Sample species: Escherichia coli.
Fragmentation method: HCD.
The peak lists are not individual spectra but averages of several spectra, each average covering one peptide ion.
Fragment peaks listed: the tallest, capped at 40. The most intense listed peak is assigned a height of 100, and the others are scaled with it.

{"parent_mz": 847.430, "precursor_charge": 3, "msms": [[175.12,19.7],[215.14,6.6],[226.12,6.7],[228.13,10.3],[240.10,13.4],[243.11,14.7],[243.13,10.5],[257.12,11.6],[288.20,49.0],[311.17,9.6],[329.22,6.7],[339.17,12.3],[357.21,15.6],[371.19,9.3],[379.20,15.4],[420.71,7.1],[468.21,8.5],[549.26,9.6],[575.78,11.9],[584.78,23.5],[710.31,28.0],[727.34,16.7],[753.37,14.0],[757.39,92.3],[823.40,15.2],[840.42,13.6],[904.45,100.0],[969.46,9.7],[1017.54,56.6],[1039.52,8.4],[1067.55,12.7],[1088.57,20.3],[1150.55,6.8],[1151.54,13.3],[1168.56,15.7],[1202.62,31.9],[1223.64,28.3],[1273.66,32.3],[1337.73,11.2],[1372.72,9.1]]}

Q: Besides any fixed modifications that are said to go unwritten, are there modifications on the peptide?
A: None to report.

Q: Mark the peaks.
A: y1+ 175.12; y2+ 288.20; y6+ 757.39; y6++ 379.20; y7+ 904.45; y8+ 1017.54; y9+ 1088.57; y10+ 1202.62; y11+ 1273.66; y12+ 1372.72; b2+ 243.11; b7+ 727.34; b8+ 840.42; b9+ 969.46; b11+ 1168.56; b3-NH3+ 339.17; b4-NH3+ 468.21; b7-NH3+ 710.31; b8-NH3+ 823.40; b11-H2O+ 1150.55; b11-NH3+ 1151.54; internal-LE-CO 215.14; internal-PQ 226.12; internal-NL 228.13; internal-LE 243.13; internal-ANA 257.12; internal-LEQ 371.19

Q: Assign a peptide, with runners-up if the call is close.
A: QNLEGNALEQAVANAIFPQEDLR
P(correct): 0.99

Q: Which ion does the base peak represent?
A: Identity of m/z 904.45: y7+ - the last 7 residues (FPQEDLR), charge 1+.

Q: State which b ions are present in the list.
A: b2, b7, b8, b9 and b11.

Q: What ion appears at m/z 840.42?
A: m/z 840.42 is labelled b8+, which refers to the first 8 residues (QNLEGNAL), charge 1+.

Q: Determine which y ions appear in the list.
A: y1, y2, y6, y7, y8, y9, y10, y11 and y12.